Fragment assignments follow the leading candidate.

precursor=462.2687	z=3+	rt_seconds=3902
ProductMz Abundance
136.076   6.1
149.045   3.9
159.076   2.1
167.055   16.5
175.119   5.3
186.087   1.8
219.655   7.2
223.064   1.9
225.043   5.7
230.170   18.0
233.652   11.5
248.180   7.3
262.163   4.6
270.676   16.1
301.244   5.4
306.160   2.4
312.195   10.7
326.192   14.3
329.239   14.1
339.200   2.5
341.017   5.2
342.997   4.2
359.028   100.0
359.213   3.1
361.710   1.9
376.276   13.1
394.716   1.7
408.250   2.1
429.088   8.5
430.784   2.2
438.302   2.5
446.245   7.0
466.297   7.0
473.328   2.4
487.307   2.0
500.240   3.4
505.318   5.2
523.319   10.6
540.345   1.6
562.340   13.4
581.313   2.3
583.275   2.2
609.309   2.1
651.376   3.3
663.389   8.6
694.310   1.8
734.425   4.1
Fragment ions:
230.170,tag ion
233.652,b2++
262.163,b3++
301.244,a1
326.192,b4++
329.239,b1
361.710,b5++
376.276,y1
438.302,a2
466.297,b2
487.307,y2-H2O
505.318,y2
523.319,b3
562.340,y3
651.376,b4
663.389,y4
734.425,y5
What it could be:
#1 [TMT6plex]-VHGQATGEK[TMT6plex] (firm, 99%)
Modified residues: a TMT 6/10/11-plex tag on the N-terminus and a TMT 6/10/11-plex tag on K9 | Formula: C54[13C]8H103N15[15N]2O18 | Mass error: -2.4 ppm | Matched intensity: 37% | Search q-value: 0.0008 | Protein match: Leucine--tRNA ligase, mitochondrial (LARS2, Q15031) | Location: 287-295 | Organism: Homo sapiens | Measured neutral mass: 1383.784 Da | Stretches of unproven order: none

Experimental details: The sample material stems from Homo sapiens. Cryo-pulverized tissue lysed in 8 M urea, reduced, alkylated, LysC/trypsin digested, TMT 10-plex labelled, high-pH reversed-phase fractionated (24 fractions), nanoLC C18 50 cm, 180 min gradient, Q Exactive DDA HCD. The sample: material: lung tissue; clinical group: never-smoker lung adenocarcinoma without EGFR or ALK alteration; extract: tryptic peptides, high-pH reversed-phase fraction, global proteome; fraction: 10. Protease: trypsin. These are HCD spectra acquired on Q Exactive.